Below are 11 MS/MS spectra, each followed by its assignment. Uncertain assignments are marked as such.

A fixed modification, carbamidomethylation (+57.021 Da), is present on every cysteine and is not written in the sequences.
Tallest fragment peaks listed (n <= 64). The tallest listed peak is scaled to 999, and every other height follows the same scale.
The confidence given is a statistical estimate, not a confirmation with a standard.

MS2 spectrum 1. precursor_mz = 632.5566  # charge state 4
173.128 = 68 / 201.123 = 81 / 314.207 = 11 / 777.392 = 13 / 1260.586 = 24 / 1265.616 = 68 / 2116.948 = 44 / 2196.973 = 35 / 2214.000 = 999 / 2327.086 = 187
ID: SLLPEEDRNNVGEGEEEELGRR (confidence 60%)
Identified fragments: y19 (2214.00) | y20 (2327.09) | b2 (201.12) | a2 (173.13) | y18 (2116.95) | b20 (2196.97) | y11 (1260.59) | b3 (314.21)

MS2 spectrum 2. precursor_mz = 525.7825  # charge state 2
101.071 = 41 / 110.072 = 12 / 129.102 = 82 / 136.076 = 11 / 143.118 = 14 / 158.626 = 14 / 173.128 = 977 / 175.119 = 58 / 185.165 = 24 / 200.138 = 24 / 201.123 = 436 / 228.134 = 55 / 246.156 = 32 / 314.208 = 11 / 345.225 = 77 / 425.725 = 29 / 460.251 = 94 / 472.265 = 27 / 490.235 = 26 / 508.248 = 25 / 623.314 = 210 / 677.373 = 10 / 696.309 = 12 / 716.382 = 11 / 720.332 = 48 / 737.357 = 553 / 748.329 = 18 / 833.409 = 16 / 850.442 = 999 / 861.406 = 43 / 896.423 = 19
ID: TVINYDVAR (confidence 99%)
Molecular formula: C46H75N13O15
Calculated monoisotopic mass: 1049.5506 Da
Backbone bonds with an ion: 7 of 8
Protein match: ATP-dependent RNA helicase DDX42 (DDX42, Q86XP3)
Taxon: Homo sapiens
Identified fragments: y7 (850.44) | a2 (173.13) | y6 (737.36) | b2 (201.12) | y5 (623.31) | y4 (460.25) | y3 (345.23) | y1 (175.12) | internal-IN (228.13) | y6-NH3 (720.33) | y2 (246.16) | y7++ (425.73) | internal-IN-CO (200.14) | y7-NH3 (833.41) | b3 (314.21) | immonium Y (136.08)

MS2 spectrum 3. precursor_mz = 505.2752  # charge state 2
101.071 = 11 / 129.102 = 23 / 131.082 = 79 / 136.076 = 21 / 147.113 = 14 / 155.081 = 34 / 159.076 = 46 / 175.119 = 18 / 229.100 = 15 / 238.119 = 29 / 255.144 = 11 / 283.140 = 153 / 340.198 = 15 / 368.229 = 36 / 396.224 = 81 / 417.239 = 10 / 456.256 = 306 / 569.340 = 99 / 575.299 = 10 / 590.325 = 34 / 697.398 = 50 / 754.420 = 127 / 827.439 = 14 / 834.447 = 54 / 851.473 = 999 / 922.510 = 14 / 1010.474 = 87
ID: SAPGQLPSPR (confidence 99%)
Molecular formula: C43H72N14O14
Calculated monoisotopic mass: 1008.5352 Da
Backbone bonds with an ion: 7 of 9
Protein match: Voltage-gated inwardly rectifying potassium channel KCNH2 (KCNH2, Q12809)
Taxon: Homo sapiens
Identified fragments: y8 (851.47) | y4 (456.26) | internal-PGQ (283.14) | y7 (754.42) | y5 (569.34) | internal-PGQL (396.22) | a2 (131.08) | y8-NH3 (834.45) | y6 (697.40) | b2 (159.08) | internal-PG (155.08) | b3-H2O (238.12) | y1 (175.12) | y6-H2O++ (340.20) | y9 (922.51) | y2-NH3 (255.14) | immonium Q (101.07) | y8-H2O++ (417.24)

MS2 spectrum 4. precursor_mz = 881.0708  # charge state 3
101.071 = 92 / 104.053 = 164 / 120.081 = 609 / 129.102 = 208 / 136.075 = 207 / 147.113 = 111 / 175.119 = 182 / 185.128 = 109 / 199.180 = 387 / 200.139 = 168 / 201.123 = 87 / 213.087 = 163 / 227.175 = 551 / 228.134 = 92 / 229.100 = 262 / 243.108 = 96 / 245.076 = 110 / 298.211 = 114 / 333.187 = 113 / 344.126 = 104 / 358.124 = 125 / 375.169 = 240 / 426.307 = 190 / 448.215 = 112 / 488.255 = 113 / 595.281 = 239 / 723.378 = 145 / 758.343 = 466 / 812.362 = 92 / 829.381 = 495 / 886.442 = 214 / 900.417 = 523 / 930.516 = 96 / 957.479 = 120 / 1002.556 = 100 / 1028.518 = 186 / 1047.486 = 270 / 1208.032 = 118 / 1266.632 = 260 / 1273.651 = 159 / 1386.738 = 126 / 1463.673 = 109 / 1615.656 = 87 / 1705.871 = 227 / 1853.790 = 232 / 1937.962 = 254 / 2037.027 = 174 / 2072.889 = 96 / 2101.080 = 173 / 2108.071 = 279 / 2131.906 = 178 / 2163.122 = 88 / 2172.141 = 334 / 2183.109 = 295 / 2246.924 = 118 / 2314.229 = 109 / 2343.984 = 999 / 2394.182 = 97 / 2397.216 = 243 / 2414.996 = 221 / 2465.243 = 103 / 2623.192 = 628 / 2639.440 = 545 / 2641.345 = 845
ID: KLLAPDMFTESDDMFAAYFDSAR (confidence 90%)
Molecular formula: C118H173N27O38S2
Calculated monoisotopic mass: 2640.1876 Da
Backbone bonds with an ion: 10 of 22
Protein match: Serine/threonine-protein kinase PRP4 homolog (PRP4K, Q13523)
Taxon: Homo sapiens
Identified fragments: immonium F (120.08) | y8 (900.42) | y7 (829.38) | y6 (758.34) | y9 (1047.49) | y5 (595.28) | immonium Y (136.08) | b4 (426.31) | y1 (175.12) | immonium M (104.05) | internal-LLA (298.21) | y3 (333.19) | y4 (448.22) | b13 (1463.67) | internal-PDM (344.13) | y7-NH3 (812.36)

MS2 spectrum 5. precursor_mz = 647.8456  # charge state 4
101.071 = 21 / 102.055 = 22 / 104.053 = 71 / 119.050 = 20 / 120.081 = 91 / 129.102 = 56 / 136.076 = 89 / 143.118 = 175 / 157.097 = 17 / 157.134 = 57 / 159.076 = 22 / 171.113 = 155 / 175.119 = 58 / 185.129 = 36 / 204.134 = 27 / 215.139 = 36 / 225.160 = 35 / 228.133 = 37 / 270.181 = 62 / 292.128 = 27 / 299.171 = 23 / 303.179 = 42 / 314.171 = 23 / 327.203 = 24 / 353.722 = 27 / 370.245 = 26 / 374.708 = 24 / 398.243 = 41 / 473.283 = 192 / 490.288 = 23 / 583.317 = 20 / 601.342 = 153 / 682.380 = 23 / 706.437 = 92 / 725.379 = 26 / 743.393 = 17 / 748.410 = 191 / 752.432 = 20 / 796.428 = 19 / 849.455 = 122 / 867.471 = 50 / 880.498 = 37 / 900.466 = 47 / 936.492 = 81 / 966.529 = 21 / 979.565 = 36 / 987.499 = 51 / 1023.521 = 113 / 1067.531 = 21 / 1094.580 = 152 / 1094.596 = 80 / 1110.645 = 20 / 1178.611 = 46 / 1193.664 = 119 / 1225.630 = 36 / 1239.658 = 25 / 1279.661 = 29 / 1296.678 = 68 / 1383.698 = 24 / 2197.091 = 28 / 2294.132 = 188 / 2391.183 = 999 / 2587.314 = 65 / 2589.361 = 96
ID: GLVGAVARPTGGIVDMASSTFQGIQR (confidence 99%)
Molecular formula: C111H186N34O35S
Calculated monoisotopic mass: 2587.3541 Da
Backbone bonds with an ion: 14 of 25
Protein match: Intermembrane lipid transfer protein VPS13C (VPS13C, Q709C8)
Taxon: Homo sapiens
Identified fragments: y4 (473.28) | y6 (748.41) | a2 (143.12) | b2 (171.11) | y5 (601.34) | y7 (849.46) | y9 (1023.52) | b8-H2O (706.44) | immonium F (120.08) | y8 (936.49) | immonium M (104.05) | b3 (270.18) | y1 (175.12) | internal-VG-CO (129.10) | y2 (303.18) | b5 (398.24) | internal-VGA (228.13) | b11 (979.57) | b8-H2O++ (353.72) | a5 (370.25) | y6++ (374.71) | b4 (327.20) | b15++ (682.38) | internal-QGI (299.17) | b11++ (490.29) | internal-TG (159.08) | immonium Q (101.07) | internal-VG (157.10)

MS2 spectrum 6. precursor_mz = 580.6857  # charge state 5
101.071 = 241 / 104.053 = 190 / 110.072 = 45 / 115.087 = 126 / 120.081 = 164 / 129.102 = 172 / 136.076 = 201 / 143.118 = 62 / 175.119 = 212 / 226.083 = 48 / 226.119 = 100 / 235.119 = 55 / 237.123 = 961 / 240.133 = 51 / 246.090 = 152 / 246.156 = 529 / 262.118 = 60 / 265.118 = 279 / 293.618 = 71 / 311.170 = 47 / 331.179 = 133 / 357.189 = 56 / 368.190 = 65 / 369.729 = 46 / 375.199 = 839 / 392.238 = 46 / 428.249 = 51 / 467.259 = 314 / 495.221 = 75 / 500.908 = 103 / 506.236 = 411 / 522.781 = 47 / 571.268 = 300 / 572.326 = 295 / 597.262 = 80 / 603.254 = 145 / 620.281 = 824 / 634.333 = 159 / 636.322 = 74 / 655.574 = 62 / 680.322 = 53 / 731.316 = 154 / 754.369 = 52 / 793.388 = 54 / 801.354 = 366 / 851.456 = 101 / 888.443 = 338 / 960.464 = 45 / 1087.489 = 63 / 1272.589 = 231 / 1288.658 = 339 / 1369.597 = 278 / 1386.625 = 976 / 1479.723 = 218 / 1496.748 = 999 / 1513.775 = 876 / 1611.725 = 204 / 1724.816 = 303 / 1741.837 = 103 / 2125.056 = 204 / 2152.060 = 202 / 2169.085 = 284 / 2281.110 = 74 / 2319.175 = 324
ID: TYEEGLKHEANNPQLKEGLQNMEAR (confidence 99%)
Molecular formula: C122H195N37O43S
Calculated monoisotopic mass: 2898.3930 Da
Backbone bonds with an ion: 14 of 24
Protein match: Stress-induced-phosphoprotein 1 (STIP1, P31948)
Taxon: Homo sapiens
Identified fragments: y13-NH3 (1496.75) | b12 (1386.63) | a2 (237.12) | y13 (1513.78) | y3 (375.20) | y5 (620.28) | y2 (246.16) | y4 (506.24) | y11 (1288.66) | b15 (1724.82) | b10-NH3++ (571.27) | b2 (265.12) | b12-NH3 (1369.60) | immonium Q (101.07) | b11 (1272.59) | y1 (175.12) | b14 (1611.73) | b19 (2152.06) | immonium Y (136.08) | immonium M (104.05) | y6-NH3 (731.32) | internal-NM (246.09) | y5-NH3 (603.25) | y15 (1741.84) | internal-PQ (226.12) | y11-NH3++ (636.32) | b9 (1087.49) | y3-H2O (357.19) | b18+++ (680.32) | internal-EGLK (428.25) | immonium H (110.07)

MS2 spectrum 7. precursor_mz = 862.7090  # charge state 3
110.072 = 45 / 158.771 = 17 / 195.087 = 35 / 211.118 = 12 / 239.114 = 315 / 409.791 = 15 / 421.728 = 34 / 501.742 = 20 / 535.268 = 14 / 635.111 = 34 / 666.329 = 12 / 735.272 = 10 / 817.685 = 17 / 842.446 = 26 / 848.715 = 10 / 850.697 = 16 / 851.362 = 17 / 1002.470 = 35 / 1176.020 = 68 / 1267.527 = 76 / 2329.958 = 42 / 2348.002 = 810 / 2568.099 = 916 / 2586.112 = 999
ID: HTPNTSDNEGSDTEVCGPNSPSKR (confidence 60%)
Identified fragments: parent (2586.11) | y22 (2348.00) | b2 (239.11) | immonium H (110.07) | y9 (1002.47) | y8++ (421.73) | y8 (842.45) | y9++ (501.74) | a2 (211.12)

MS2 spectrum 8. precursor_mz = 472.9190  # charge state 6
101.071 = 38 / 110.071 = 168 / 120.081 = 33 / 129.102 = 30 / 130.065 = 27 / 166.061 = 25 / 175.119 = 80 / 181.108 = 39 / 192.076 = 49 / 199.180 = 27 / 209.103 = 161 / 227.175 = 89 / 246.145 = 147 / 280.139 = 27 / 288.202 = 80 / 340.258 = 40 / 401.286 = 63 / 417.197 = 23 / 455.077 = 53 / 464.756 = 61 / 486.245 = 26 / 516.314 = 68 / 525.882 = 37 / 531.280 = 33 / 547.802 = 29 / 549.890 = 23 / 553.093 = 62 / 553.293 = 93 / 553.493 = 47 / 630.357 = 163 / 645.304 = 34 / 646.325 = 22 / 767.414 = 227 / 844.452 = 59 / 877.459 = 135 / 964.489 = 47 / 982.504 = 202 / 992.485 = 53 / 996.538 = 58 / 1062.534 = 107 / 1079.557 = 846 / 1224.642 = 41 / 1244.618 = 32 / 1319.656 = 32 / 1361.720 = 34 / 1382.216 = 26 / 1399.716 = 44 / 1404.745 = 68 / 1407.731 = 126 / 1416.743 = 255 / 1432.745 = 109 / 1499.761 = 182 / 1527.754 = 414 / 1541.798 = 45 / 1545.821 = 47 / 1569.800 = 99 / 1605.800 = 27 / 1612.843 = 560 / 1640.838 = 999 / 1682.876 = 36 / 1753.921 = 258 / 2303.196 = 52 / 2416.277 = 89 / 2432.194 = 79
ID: AHAHLDTGRREPWLLPSQHNDIIR (confidence 99%)
Molecular formula: C124H194N42O35
Calculated monoisotopic mass: 2831.4692 Da
Backbone bonds with an ion: 16 of 23
Protein match: Neutral alpha-glucosidase AB (GANAB, Q14697)
Taxon: Homo sapiens
Identified fragments: b14 (1640.84) | y9 (1079.56) | a14 (1612.84) | b13 (1527.75) | b15 (1753.92) | parent++ (1416.74) | y6 (767.41) | y8 (982.50) | a13 (1499.76) | immonium H (110.07) | y5 (630.36) | b2 (209.10) | b15++ (877.46) | y9-NH3 (1062.53) | y20 (2416.28) | internal-LL (227.18) | y1 (175.12) | y2 (288.20) | b21 (2432.19) | y4 (516.31) | y3 (401.29) | y19 (2303.20) | y8-H2O (964.49) | a2 (181.11) | immonium Q (101.07) | b6 (645.30) | y9-H2O++ (531.28) | b11 (1244.62) | internal-LL-CO (199.18) | b3 (280.14) | b4 (417.20)

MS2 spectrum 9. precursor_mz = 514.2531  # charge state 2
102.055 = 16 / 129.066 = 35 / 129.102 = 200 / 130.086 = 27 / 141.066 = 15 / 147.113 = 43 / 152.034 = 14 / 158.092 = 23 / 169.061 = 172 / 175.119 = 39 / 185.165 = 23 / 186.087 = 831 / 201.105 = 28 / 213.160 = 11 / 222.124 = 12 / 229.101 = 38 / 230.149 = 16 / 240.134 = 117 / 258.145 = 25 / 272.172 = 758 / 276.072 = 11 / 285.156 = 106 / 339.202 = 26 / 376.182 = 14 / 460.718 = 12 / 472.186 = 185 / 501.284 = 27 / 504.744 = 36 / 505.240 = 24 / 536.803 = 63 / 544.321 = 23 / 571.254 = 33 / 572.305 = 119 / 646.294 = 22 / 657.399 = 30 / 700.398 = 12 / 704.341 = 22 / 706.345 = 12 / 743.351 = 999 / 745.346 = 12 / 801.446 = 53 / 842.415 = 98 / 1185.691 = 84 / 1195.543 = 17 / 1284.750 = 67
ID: GQVPMQDPR (confidence 99%)
Molecular formula: C42H70N14O14S
Calculated monoisotopic mass: 1026.4917 Da
Backbone bonds with an ion: 5 of 8
Protein match: Cleavage stimulation factor subunit 2 (CSTF2, P33240)
Taxon: Homo sapiens
Identified fragments: y6 (743.35) | b2 (186.09) | y2 (272.17) | internal-PMQD (472.19) | b2-NH3 (169.06) | b3 (285.16) | y7 (842.42) | y1 (175.12) | internal-PM (229.10) | internal-PM-CO (201.11) | a2 (158.09) | y5 (646.29)

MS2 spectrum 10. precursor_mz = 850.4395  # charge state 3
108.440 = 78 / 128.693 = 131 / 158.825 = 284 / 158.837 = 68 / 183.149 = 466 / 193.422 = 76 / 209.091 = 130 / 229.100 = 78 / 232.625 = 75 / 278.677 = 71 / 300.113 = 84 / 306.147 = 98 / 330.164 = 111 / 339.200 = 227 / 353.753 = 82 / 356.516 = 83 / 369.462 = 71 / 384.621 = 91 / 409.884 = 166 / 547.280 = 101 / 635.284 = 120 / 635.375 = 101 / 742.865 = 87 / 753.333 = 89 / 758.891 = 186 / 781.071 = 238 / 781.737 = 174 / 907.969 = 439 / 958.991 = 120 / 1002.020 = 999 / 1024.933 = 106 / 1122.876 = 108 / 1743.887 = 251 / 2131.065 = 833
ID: (-17.03)-QPPIQSTAGAVPVRNEKGEISMEK (confidence 90%)
Molecular formula: C109H181N31O37S
Calculated monoisotopic mass: 2548.2955 Da
Backbone bonds with an ion: 7 of 23
Protein match: Microfibrillar-associated protein 1 (MFAP1, P55081)
Taxon: Homo sapiens
Identified fragments: y19++ (1002.02) | y20 (2131.07) | y17++ (907.97) | y16 (1743.89) | y22+++ (781.07) | internal-PIQ (339.20) | y13++ (758.89) | b2 (209.09) | internal-EIS (330.16) | b5 (547.28) | b3 (306.15)

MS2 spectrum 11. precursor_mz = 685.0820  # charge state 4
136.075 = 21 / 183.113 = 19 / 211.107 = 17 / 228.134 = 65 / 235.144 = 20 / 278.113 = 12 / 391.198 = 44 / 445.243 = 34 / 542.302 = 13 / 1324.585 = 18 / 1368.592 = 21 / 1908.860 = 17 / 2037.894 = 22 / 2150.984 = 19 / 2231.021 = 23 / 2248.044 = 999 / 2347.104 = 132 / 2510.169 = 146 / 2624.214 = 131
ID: LNYVPLEKQEEERQDGGQNESFK (confidence 90%)
Molecular formula: C117H181N33O43
Calculated monoisotopic mass: 2736.2991 Da
Backbone bonds with an ion: 7 of 22
Protein match: Probable ATP-dependent RNA helicase DDX46 (DDX46, Q7L014)
Taxon: Homo sapiens
Identified fragments: y19 (2248.04) | y21 (2510.17) | y20 (2347.10) | y22 (2624.21) | b2 (228.13) | b3 (391.20) | y19-NH3 (2231.02) | y17 (2037.89) | immonium Y (136.08) | y18 (2150.98) | y16 (1908.86) | b2-NH3 (211.11) | internal-NY (278.11)

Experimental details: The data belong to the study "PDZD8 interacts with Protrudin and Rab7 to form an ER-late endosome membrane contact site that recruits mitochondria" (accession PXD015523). This one is from Homo sapiens. Digestion of the proteins employed trypsin. What were the spectra measured on? Q Exactive Plus. Fragments with a clear isotope pattern were recalculated as singly charged ions.